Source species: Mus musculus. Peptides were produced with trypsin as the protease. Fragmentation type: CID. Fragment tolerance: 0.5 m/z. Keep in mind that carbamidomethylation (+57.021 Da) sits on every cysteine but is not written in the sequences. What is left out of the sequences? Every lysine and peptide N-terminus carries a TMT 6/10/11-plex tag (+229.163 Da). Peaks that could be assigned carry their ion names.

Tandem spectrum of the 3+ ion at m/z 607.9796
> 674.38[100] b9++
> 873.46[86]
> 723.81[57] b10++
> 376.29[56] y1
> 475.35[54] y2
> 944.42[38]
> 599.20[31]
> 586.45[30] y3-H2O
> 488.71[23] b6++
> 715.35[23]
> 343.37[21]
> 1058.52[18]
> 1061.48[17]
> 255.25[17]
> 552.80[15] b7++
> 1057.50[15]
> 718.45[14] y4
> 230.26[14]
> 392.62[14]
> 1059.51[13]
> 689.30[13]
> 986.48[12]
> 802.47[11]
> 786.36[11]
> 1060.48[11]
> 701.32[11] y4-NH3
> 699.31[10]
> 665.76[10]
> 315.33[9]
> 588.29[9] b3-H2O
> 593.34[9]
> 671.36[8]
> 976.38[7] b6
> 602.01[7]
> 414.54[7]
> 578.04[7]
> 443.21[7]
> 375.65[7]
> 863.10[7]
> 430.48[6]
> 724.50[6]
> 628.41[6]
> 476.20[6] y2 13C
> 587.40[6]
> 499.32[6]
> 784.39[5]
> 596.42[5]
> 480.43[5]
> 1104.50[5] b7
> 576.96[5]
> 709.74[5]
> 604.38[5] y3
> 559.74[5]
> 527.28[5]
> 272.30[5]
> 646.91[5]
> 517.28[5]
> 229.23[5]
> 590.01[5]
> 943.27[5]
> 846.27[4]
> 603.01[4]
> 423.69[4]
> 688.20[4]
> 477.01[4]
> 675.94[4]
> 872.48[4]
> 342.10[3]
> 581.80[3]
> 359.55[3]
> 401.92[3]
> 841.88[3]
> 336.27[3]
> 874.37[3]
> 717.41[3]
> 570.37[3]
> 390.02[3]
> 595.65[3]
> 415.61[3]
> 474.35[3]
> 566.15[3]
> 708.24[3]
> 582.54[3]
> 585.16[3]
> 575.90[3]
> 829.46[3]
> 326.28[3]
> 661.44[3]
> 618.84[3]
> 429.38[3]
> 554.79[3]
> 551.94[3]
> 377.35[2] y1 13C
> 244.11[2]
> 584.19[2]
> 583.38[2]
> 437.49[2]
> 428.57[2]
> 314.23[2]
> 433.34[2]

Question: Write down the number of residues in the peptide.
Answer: The peptide is 11 residues long.

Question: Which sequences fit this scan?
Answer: CSEPCLQNEVK, confident

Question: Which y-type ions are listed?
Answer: y1, y2, y3 and y4.

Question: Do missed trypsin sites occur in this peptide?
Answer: Zero missed sites.